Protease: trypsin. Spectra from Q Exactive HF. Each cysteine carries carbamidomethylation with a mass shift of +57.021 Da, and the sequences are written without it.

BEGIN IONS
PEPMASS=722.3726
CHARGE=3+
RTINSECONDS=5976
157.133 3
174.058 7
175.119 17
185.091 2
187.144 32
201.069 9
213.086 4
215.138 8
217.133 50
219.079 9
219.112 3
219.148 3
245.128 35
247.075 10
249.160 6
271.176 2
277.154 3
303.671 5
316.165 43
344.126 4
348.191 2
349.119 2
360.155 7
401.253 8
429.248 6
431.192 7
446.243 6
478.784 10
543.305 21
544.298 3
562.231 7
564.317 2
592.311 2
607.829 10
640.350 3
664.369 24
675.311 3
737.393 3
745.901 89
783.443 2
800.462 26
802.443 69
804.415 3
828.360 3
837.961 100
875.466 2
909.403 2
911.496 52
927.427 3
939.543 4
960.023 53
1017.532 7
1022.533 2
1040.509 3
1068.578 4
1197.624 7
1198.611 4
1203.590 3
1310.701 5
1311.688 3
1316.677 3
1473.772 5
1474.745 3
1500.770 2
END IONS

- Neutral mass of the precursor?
  Computed: 2164.096 Da. Method: (m/z − 1.00728) × 3.

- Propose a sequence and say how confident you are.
  MDPFAIYLEERPGTGSLIR [almost certain]

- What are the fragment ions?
  y1 175.119; internal-DP-CO 185.091; internal-DP 213.086; internal-PF-CO 217.133; a2 219.079; internal-FA 219.112; internal-PF 245.128; b2 247.075; internal-IY-CO 249.160; y2-NH3 271.176; internal-IY 277.154; internal-PFA 316.165; b3 344.126; internal-AIY 348.191; internal-DPF 360.155; internal-PFAI 429.248; internal-DPFA 431.192; y9++ 478.784; y10++ 543.305; b5 562.231; internal-PFAIY 592.311; y11++ 607.829; y17+++ 640.350; y12++ 664.369; b6 675.311; y13-NH3++ 737.393; y13++ 745.901; y8 800.462; y14++ 802.443; y15++ 837.961; y16++ 911.496; y9-NH3 939.543; y17++ 960.023; y18++ 1017.532; y10-NH3 1068.578; y11-NH3 1197.624; y12-NH3 1310.701; y13-NH3 1473.772